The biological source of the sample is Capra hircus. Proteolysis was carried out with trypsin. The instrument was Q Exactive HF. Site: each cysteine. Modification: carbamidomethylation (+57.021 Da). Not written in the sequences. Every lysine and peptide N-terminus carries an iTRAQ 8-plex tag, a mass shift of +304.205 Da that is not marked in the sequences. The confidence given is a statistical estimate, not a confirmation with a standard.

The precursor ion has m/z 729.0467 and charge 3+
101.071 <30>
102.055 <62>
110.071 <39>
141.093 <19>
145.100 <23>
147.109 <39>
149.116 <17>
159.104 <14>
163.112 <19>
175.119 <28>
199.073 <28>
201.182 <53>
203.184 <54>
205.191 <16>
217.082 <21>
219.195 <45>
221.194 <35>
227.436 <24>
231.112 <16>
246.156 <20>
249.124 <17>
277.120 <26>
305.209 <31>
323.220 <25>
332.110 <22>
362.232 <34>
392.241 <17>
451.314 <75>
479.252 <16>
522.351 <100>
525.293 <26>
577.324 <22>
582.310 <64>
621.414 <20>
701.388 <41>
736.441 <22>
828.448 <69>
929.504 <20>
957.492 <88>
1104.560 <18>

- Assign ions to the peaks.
  y1 +K at 451.314, y2 +A at 522.351, y3 +V at 621.414, y4 +D at 736.441, b1 +G at 362.232, b2 +Y at 525.293, b3 +G at 582.310, b5 +FV at 828.448, b6 +E at 957.492, b7 +F at 1104.560, immonium E at 102.055, cleaved tag at 305.209

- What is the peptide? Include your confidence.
  GYGFVEFESEDVAK
ID confidence: 0.99

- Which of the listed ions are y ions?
  y1, y2, y3 and y4.

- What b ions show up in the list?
  b1, b2, b3, b5, b6 and b7.

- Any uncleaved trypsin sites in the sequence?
  Zero missed sites.

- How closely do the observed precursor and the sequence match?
  Since the calculated m/z is 729.0473, the error works out to -0.8 ppm.